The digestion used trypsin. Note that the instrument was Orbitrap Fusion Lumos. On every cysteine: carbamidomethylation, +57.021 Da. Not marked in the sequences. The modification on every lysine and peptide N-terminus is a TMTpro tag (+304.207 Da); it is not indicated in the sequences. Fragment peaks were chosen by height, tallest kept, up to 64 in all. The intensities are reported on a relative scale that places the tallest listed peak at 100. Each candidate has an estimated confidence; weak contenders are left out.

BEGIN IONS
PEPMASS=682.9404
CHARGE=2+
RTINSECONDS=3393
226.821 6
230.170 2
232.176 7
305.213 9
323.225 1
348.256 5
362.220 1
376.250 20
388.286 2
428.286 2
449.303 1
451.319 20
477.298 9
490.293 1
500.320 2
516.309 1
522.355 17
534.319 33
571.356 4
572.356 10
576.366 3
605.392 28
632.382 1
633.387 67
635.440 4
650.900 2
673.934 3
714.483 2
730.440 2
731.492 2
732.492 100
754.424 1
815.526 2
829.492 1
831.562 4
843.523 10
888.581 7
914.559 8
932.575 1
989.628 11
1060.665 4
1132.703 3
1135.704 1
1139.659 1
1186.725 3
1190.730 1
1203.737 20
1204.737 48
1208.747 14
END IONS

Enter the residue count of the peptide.
8 residues.

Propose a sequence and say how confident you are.
ATGVPLAK
Chance of being right: 99%
Next best: none close

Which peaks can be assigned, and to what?
305.213 = whole tag | 348.256 = a_1 | 376.250 = b_1 | 449.303 = a_2 | 451.319 = y_1 | 477.298 = b_2 | 516.309 = b_3-H2O | 522.355 = y_2 | 534.319 = b_3 | 605.392 = a_4 | 633.387 = b_4 | 635.440 = y_3 | 673.934 = prec-H2O++ | 714.483 = y_4-H2O | 730.440 = b_5 | 732.492 = y_4 | 815.526 = a_6 | 831.562 = y_5 | 843.523 = b_6 | 888.581 = y_6 | 914.559 = b_7 | 989.628 = y_7